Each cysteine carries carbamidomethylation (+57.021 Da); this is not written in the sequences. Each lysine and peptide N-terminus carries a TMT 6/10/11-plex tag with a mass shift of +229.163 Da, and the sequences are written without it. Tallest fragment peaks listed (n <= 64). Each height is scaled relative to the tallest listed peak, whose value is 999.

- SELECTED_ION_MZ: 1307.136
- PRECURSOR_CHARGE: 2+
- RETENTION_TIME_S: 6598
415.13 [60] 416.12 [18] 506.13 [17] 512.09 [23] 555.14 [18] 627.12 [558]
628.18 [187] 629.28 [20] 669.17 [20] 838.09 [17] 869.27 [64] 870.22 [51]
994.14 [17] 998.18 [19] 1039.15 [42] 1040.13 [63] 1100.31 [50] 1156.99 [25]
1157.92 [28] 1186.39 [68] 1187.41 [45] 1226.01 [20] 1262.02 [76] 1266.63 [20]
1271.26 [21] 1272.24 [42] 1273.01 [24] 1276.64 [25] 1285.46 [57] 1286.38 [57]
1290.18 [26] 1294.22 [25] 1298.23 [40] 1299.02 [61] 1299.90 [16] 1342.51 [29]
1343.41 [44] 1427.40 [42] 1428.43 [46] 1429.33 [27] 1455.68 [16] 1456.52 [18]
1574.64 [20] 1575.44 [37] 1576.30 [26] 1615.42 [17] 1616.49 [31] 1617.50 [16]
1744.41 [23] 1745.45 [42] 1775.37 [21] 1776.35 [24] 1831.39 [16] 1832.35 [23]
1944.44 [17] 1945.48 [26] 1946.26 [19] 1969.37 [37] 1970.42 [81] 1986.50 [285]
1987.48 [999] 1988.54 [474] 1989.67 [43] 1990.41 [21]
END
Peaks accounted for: b4 (627.12) | y17 (1986.50) | b4 M+1 (628.18) | y10 (1186.39) | y7 (869.27) | b2 (415.13) | y11 M+1 (1286.38) | y11 (1285.46) | b11 M+1 (1428.43) | y10 M+1 (1187.41) | b11 (1427.40) | y12 (1342.51) | y20(2+) (1156.99) | b3 (512.09) | b9 (1271.26) | b12 (1574.64) | y5 (669.17) | b2 M+1 (416.12) | y4 (506.13)
Putative IDs: {"ANPDPNCCLGVFGLSLYTTER": 0.99}
Calculated monoisotopic mass: 2612.2566 Da
From protein: Transformer-2 protein homolog beta (Tra2b, P62996)
Location: 112-132
Species: Mus musculus
Neutral mass: 2612.257 Da
Residues whose order the peaks leave open: P5-L9, G13-L14, S15-L16, T18-R21

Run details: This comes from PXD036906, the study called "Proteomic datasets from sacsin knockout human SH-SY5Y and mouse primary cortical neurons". The sample was taken from Mus musculus. The digesting enzyme was trypsin. Ions fragmented via CID. Fragment masses are of low resolution, good to about 0.5 m/z.